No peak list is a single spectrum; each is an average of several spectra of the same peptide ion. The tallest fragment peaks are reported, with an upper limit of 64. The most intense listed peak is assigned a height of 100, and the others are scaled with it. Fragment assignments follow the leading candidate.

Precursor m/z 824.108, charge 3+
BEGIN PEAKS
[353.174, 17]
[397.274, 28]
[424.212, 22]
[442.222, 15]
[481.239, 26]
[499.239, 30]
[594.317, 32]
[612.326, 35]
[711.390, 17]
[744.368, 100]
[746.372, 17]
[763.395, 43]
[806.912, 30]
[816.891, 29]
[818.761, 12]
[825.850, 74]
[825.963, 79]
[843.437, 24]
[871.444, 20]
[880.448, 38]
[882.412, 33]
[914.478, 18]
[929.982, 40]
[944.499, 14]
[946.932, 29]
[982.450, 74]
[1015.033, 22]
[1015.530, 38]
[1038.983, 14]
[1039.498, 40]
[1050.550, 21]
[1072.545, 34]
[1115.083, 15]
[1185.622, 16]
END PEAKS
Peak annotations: b4-H2O at 353.174 | b5-H2O at 424.212 | b5 at 442.222 | b6-H2O at 481.239 | b6 at 499.239 | b7-H2O at 594.317 | b7 at 612.326 | b8 at 711.390 | y6 at 744.368 | y15++ at 763.395 | y16++ at 806.912 | y7 at 843.437 | y17-H2O++ at 871.444 | y17++ at 880.448 | y8 at 914.478 | y18++ at 929.982 | y20++ at 1015.033 | y9 at 1015.530 | y21++ at 1050.550 | y10 at 1072.545 | y11 at 1185.622
Top candidate: EIGAAGIVFSPSGVLGTAVPHSTFR
Estimated probability: 99%
Mods: none; Calculated monoisotopic mass: 2469.3016 Da; Bond coverage: 13 of 24

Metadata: organism=Zea mays. For these spectra the fragmentation method was CID.